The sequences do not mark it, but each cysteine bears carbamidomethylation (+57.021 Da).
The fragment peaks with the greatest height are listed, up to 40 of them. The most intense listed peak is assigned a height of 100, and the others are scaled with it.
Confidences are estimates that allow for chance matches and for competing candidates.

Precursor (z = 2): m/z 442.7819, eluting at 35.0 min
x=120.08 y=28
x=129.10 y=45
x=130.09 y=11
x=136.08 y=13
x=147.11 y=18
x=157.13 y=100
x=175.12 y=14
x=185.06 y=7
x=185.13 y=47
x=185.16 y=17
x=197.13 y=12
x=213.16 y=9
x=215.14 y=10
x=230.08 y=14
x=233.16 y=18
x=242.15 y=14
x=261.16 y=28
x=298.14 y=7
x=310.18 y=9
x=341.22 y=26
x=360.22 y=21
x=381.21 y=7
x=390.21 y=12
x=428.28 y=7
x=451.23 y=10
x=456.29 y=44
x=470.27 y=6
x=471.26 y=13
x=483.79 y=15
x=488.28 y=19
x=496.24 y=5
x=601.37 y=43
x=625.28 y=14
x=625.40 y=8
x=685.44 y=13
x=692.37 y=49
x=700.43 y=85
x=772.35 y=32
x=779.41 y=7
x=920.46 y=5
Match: AIVLQVNK [firm]
Mass error: +0.2 ppm
Cleavages seen: 6 of 7
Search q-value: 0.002
Protein match: Tudor staphylococcal nuclease (PF3D7_1136300, Q8II01)
Residues: 940-947
Species: Plasmodium falciparum
Order not fixed by the main ion series: A1-I2
Fragment matches:
129.10 → y1-H2O
130.09 → y1-NH3
147.11 → y1
157.13 → a2
185.13 → b2
185.16 → internal-IV-CO
213.16 → internal-IV
242.15 → internal-LQ
261.16 → y2
341.22 → internal-VLQ
360.22 → y3
470.27 → y4-H2O
471.26 → y4-NH3
488.28 → y4
601.37 → y5
700.43 → y6

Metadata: Origin (species): Plasmodium falciparum 3D7. Conditions of this sample: strain: 3D7; material: schizont-stage parasites (saponin-lysed infected erythrocytes); treatment: vehicle (DMSO); time: 11 hours labelling, 34 to 45 hours post-invasion; medium: RPMI 1640 with Albumax II; extract: YnMyr-labelled proteins, neutravidin enriched. Protein cleavage by trypsin. The spectra were recorded on Q Exactive.